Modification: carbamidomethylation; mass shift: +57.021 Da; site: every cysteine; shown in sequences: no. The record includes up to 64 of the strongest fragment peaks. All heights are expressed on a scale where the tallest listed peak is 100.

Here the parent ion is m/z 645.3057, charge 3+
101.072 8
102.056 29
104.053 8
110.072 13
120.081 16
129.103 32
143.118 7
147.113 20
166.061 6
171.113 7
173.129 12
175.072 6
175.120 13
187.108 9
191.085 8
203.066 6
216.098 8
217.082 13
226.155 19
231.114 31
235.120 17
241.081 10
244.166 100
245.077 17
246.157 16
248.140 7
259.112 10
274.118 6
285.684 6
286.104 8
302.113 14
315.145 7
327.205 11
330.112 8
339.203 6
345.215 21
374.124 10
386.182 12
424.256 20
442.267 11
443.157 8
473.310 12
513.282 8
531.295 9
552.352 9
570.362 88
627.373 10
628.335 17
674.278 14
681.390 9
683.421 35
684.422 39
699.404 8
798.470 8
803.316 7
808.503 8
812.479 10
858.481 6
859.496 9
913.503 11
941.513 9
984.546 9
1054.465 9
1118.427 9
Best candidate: QFDSVDEEADVEPPTKK
Match confidence: highly likely, 90%
Monoisotopic mass: 1932.8953 Da; Cleavages seen: 7 of 16; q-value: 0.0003; Species: Neurospora crassa; Order taken from the database: Q1-E8, P14-K16
Annotated peaks: 101.072 a1; 102.056 imm(E); 120.081 imm(F); 129.103 y1-H2O; 147.113 y1; 248.140 a2; 259.112 b2-NH3; 285.684 y5(2+); 327.205 internal PTK; 424.256 internal PPTK; 473.310 y4; 552.352 y5-H2O; 570.362 y5; 674.278 b6-H2O; 681.390 y6-H2O; 699.404 y6; 798.470 y7; 803.316 b7-H2O; 913.503 y8; 984.546 y9; 1118.427 b10-H2O

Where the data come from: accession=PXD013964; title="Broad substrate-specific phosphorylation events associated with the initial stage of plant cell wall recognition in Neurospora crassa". Sample organism: Neurospora crassa. Conditions of this sample: strain: FGSC 2489; genotype: wild type; medium: Vogel's salts, pre-grown on 2% sucrose; treatment: cellobiose; dose: 0.5%; time: 2 minute. The peptides come from proteins digested with trypsin. Instrument for these spectra: Q Exactive.